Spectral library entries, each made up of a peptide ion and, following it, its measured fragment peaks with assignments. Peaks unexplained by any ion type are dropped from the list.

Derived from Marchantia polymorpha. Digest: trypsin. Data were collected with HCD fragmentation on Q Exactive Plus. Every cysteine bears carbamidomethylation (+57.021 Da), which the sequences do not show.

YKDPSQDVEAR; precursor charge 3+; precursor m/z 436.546
901.429,7 y8+
834.359,10 b7+
804.379,5 y7+
717.348,15 y6+
700.326,20 y6-NH3+
591.278,7 b5+
589.290,70 y5+
573.268,9 b5-H2O+
572.782,6 y10++
474.267,45 y4+
428.177,10 int. DPSQ
407.191,18 b3+
375.197,73 y3+
357.188,11 y3-H2O+
300.118,7 int. DPS
292.164,15 b2+
287.136,8 b5-H2O++
246.155,61 y2+
244.128,6 int. KD
244.092,6 int. QD
229.131,5 y2-NH3+
213.086,7 int. DP
185.091,9 int. PS
175.118,43 y1+
158.092,9 y1-NH3+
157.096,6 int. PS-CO
136.075,100 imm Y
102.055,9 imm E
101.071,24 imm Q
Probability: 0.99